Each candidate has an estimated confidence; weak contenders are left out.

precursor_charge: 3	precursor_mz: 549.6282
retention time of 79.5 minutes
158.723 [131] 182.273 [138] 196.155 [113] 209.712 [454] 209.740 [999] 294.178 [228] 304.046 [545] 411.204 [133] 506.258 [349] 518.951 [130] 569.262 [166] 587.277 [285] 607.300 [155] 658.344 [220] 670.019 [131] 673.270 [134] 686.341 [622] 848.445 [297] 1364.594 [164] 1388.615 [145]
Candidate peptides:
1) RDDLSVLGALTPDFK - strong
PTMs: none
Precursor error: -2.9 ppm
Share of listed intensity explained: 42%
Cleavages seen: 6 of 14
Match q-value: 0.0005
Protein: Rhoptry protein ROP9 (ROP9, S8F3X8)
Protein positions: 198-212
Taxon: Toxoplasma gondii
Neutral mass: 1645.863 Da
Order taken from the database: R1-S5, G8-L10, P12-D13, F14-K15
Assigned peaks: [(294.178, "y(2)"), (506.258, "y(4)"), (607.300, "y(5)"), (848.445, "y(8)"), (587.277, "b(5)"), (686.341, "b(6)"), (569.262, "b(5)-H2O"), (658.344, "a(6)")]

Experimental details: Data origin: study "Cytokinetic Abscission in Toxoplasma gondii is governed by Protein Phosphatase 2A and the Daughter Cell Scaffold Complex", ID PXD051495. Source organism: Toxoplasma gondii. Cleavage enzyme: trypsin. The peptides were measured on Q Exactive HF.